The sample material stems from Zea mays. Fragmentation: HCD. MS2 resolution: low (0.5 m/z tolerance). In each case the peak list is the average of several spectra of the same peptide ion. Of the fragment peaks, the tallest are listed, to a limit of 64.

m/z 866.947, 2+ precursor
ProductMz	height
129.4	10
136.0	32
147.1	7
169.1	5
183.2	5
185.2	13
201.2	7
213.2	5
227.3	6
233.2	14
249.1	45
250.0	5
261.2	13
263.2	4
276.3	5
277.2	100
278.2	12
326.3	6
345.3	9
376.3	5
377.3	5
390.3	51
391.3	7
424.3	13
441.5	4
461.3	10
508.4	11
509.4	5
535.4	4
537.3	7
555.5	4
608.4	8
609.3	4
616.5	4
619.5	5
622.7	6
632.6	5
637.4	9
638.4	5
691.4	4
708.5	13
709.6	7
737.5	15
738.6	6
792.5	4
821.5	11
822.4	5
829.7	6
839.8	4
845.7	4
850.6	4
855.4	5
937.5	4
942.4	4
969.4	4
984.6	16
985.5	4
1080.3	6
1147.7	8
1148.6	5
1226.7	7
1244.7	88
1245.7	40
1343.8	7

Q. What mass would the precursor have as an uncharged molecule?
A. Taking the proton mass 1.00728 off the m/z and then multiplying by 2 gives 1731.879 Da.

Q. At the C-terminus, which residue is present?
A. K, that is, lysine.

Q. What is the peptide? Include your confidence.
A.
1) YLLVPYYLAEMTEK	firm, 99%

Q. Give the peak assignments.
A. 147.1 y1; 249.1 a2; 276.3 y2; 277.2 b2; 377.3 y3; 390.3 b3; 391.3 b3 13C; 461.3 a4; 508.4 y4; 619.5 y5-H2O; 637.4 y5; 691.4 y6-NH3; 708.5 y6; 709.6 y6 13C; 821.5 y7; 822.4 y7 13C; 984.6 y8; 985.5 y8 13C; 1147.7 y9; 1148.6 y9 13C; 1226.7 y10-H2O; 1244.7 y10; 1245.7 y10 13C; 1343.8 y11